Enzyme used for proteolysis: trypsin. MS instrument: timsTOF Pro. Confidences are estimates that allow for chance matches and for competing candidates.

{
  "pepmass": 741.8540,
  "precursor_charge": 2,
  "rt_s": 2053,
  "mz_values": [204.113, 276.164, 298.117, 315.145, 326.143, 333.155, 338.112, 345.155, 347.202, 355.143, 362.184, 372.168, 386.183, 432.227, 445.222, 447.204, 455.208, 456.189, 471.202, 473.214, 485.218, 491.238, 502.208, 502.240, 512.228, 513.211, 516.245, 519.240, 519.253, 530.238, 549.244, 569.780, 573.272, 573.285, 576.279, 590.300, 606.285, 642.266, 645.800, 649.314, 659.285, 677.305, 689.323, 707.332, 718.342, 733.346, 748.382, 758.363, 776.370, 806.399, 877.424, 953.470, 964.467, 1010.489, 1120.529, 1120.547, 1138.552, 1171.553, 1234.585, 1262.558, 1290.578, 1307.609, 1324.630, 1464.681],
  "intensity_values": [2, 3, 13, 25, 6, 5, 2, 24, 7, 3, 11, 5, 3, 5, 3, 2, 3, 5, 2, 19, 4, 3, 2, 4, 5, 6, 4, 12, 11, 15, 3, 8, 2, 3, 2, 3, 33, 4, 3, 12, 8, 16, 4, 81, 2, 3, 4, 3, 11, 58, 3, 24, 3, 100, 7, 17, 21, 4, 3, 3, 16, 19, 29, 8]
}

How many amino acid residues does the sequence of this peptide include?
A total of 14 residues.

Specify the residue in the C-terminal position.
The residue is arginine (R).

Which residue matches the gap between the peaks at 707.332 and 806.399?
The separation is 99.067, consistent with valine (V) at residue mass 99.068.

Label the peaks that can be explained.
276.164: y2, 347.202: y3, 519.253: y5, 606.285: y6, 707.332: y7, 806.399: y8, 953.470: y9, 1010.489: y10, 1138.552: y11, 569.780: y11(2+), 1324.630: y12, 345.155: b3, 473.214: b4, 530.238: b5, 677.305: b6, 776.370: b7, 877.424: b8, 964.467: b9, 689.323: y7-H2O, 1120.547: y11-H2O, 1307.609: y12-NH3, 455.208: b4-H2O, 456.189: b4-NH3, 512.228: b5-H2O, 513.211: b5-NH3, 659.285: b6-H2O, 758.363: b7-H2O, 1290.578: b13-H2O, 445.222: a4, 502.240: a5, 649.314: a6, 748.382: a7, 733.346: precursor-NH3(2+), 315.145: WQ internal, 333.155: QGF internal, 372.168: WQG internal, 386.183: AWQ internal, 432.227: QGFV internal

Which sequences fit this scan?
SAWQGFVTSGDATR (almost certain)

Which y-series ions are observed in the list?
y2, y3, y5, y6, y7, y8, y9, y10, y11 and y12.

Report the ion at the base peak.
Ion: y10. m/z: 1010.489. Corresponds to the last 10 residues (GFVTSGDATR), charge 1+.